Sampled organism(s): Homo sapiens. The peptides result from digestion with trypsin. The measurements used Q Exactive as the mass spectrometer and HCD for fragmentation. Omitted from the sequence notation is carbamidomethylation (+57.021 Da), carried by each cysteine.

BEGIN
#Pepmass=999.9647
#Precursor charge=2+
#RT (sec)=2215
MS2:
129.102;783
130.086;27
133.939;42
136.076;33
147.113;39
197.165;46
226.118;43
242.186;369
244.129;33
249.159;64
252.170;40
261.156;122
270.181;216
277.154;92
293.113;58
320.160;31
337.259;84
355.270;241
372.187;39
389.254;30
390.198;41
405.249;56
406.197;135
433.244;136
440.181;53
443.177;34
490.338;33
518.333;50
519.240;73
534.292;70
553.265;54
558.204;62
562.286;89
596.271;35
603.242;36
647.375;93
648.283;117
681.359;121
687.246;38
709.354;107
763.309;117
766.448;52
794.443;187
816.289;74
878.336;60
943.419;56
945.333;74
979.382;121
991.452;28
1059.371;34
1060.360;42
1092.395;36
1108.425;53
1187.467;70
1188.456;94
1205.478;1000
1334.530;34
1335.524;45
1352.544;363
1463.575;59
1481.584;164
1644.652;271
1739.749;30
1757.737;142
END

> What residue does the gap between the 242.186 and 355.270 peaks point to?
A gap of 113.084 fits leucine or isoleucine (L/I), residue mass 113.084.

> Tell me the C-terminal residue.
Residue: lysine (K).

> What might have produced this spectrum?
IKIYEFPETDDEEENK
Certainty: 99%

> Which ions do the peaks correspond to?
1205.478  y10
129.102  y1-18
242.186  b2
1352.544  y11
1644.652  y13
355.270  b3
794.443  b6
1481.584  y12
1757.737  y14
406.197  IYE internal
261.156  y2
979.382  y8
648.283  y5
763.309  y6
1188.456  y10-17
647.375  b5
277.154  IY internal
337.259  b3-18
519.240  y4
1187.467  y10-18
534.292  KIYE internal
249.159  IY-28 internal
558.204  PETDD internal
878.336  y7
1463.575  y12-18
293.113  YE internal
405.249  KIY internal
943.419  y15^2
553.265  IYEF internal
440.181  YEF internal
1108.425  y9
766.448  a6
518.333  b4
1335.524  y11-17
390.198  y3
147.113  y1
372.187  y3-18
687.246  PETDDE internal
603.242  y10^2
443.177  PETD internal
1334.530  y11-18
244.129  y2-17
490.338  a4
136.076  Imm-Y
991.452  parent-17^2
130.086  y1-17